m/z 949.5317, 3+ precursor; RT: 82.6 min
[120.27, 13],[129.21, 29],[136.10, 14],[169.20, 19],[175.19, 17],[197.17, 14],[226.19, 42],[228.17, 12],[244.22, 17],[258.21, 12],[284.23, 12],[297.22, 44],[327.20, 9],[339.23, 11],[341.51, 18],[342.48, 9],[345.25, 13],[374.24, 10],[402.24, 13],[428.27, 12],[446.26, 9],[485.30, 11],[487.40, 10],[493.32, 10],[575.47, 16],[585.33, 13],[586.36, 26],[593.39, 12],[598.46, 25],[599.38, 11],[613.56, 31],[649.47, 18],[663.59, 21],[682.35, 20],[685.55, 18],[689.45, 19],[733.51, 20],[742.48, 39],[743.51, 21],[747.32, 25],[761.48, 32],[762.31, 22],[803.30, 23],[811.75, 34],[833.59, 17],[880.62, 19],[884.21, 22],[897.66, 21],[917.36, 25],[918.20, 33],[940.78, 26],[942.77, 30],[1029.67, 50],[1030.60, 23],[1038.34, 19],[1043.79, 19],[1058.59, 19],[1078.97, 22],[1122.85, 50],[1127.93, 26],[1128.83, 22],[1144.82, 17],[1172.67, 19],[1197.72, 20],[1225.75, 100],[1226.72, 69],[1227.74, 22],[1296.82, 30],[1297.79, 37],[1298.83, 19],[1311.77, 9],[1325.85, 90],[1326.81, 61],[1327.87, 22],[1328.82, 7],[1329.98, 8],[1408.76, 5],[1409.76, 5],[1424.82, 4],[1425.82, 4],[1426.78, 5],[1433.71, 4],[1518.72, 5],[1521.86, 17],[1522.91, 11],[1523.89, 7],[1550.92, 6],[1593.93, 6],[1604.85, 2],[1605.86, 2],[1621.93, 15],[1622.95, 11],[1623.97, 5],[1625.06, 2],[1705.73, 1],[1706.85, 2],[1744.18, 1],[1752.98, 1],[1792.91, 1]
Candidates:
* TSSGLFPR(+28.03)IPLQPQAPVSSIGSPVGTPK (fairly confident)
Modified residues: dimethylation on R8
Formula: C129H212N34O38
Calculated monoisotopic mass: 2845.5702 Da
Mass error: +1.1 ppm
Matched intensity: 52%
Backbone bonds with an ion: 15 of 27
Organism: Homo sapiens
Measured neutral mass: 2845.573 Da
Order taken from the database: T1-S2, S3-L5, P7-L11, P16-V17, S18-I20, P23-V24, P27-K28
Peak annotations: 120.27 (imm F) | 129.21 (y1-H2O) | 226.19 (y2-H2O) | 244.22 (y2) | 258.21 (b3-H2O) | 297.22 (b6(2+)) | 327.20 (y3-H2O) | 345.25 (y3) | 402.24 (y4) | 428.27 (b5-H2O or y9(2+)) | 446.26 (b5) | 593.39 (b6) | 598.46 (y6) | 599.38 (y6 M+1) | 613.56 (y13(2+)) | 663.59 (b12(2+)) | 685.55 (y7) | 742.48 (y8) | 743.51 (y8 M+1) | 761.48 (y16(2+)) | 811.75 (b15(2+)) | 1029.67 (y11) | 1030.60 (y11 M+1) | 1127.93 (y22(2+)) | 1197.72 (b11) | 1225.75 (y13) | 1226.72 (y13 M+1) | 1296.82 (y14) | 1325.85 (b12) | 1326.81 (b12 M+1) | 1329.98 (y26(2+)) | 1424.82 (y15) | 1521.86 (y16) | 1522.91 (y16 M+1) | 1550.92 (b14) | 1621.93 (b15) | 1622.95 (b15 M+1)

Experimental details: Sample: Homo sapiens. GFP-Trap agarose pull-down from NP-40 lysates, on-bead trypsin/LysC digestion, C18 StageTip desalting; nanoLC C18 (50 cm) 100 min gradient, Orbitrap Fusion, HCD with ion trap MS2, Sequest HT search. The sample: strain: HEK293T; material: cells; extract: GFP-Trap immunoprecipitate, on-bead tryptic digest. Protein cleavage by trypsin. The peptide ions were fragmented by HCD; the mass spectrometer was Orbitrap Fusion. Expect fragment mass errors of up to 0.5 m/z.